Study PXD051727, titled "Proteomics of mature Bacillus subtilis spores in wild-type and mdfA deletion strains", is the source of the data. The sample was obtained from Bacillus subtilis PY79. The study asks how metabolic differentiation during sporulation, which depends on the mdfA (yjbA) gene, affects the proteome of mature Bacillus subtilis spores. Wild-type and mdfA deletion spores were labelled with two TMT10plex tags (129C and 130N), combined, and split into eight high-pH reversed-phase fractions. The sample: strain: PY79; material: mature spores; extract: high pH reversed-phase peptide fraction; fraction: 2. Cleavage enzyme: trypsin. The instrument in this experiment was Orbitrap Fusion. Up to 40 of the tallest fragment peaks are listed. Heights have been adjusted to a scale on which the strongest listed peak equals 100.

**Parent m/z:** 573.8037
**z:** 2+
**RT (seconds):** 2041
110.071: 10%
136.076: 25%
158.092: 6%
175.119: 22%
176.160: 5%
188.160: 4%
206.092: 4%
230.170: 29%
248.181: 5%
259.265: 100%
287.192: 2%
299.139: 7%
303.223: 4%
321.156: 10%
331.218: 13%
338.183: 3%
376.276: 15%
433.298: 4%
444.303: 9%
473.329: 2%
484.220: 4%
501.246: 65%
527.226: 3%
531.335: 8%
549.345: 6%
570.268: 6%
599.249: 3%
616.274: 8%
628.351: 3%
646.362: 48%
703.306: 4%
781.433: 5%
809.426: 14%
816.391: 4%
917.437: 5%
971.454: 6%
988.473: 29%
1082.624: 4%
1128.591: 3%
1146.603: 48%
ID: (+229.16)-TISDYYR (confidence 99%)
Molecular formula: C49[13C]4H80N11[15N]O16
Theoretical neutral mass: 1145.5920 Da
Bonds covered: 6 of 6
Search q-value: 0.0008
Order not fixed by the main ion series: none
Annotated peaks: 136.076 is imm(Y), 158.092 is y1-17, 175.119 is y1, 230.170 is cleaved tag, 303.223 is a1, 321.156 is y2-17, 331.218 is b1, 338.183 is y2, 444.303 is b2, 484.220 is y3-17, 501.246 is y3, 531.335 is b3, 599.249 is y4-17, 616.274 is y4, 628.351 is b4-18, 646.362 is b4, 703.306 is y5, 781.433 is a5, 809.426 is b5, 816.391 is y6, 1146.603 is prec